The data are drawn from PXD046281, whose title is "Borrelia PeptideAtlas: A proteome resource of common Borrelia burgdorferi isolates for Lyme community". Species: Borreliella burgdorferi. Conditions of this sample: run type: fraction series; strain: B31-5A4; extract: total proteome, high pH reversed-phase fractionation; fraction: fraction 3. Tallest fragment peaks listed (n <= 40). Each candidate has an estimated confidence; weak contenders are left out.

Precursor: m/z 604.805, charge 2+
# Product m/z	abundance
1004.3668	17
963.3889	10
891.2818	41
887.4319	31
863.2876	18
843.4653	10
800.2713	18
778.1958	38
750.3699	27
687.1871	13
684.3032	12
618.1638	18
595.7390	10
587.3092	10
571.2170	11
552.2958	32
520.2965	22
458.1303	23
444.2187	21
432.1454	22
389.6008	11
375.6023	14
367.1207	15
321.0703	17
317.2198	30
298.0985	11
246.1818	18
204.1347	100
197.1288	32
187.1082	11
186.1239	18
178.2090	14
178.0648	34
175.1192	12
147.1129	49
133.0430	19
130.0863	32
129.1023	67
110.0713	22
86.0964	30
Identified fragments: none made
Best match: none found
Observed mass: 1207.595 Da